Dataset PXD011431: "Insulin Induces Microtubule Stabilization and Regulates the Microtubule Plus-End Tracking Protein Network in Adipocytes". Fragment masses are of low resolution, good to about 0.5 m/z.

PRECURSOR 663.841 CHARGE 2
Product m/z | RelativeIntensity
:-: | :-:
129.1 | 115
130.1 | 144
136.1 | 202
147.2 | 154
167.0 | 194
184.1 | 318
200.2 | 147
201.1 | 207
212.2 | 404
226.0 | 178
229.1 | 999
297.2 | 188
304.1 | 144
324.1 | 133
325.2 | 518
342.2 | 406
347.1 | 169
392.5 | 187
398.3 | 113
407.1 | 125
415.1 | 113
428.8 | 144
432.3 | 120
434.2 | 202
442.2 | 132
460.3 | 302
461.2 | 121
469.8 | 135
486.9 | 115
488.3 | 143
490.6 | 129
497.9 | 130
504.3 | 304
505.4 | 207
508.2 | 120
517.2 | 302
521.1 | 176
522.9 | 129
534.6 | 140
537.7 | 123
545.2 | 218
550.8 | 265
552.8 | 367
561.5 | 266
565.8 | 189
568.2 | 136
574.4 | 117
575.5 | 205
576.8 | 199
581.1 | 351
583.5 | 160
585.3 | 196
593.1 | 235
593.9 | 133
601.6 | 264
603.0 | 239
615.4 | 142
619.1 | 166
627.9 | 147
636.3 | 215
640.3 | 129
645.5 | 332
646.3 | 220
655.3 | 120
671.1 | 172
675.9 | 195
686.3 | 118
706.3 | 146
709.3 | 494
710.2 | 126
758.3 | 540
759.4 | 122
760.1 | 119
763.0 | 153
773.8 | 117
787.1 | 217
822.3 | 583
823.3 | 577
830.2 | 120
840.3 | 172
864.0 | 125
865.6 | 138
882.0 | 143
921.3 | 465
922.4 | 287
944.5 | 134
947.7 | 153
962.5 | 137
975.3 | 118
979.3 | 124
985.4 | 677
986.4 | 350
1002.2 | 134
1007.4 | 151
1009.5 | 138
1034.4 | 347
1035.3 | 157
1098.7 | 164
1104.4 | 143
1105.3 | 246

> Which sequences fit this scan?
NNLYLQM[Oxidation]SSLK (prob. 0.99)

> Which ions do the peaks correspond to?
b2 at 229.1, y8 at 985.4, y7 at 822.3, y6 at 709.3, b3 at 342.2, y5 at 581.1, y8 isotope at 986.4, a2 at 201.1, y4 at 434.2, Imm-Y at 136.1, y3 at 347.1, y1 at 147.2, b3-H2O at 324.1, y6 isotope at 710.2

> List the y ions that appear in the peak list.
y1, y3, y4, y5, y6, y7 and y8.

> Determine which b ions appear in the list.
b2 and b3.

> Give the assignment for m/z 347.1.
Identity of m/z 347.1: y3 - the last 3 residues (SLK), charge 1+.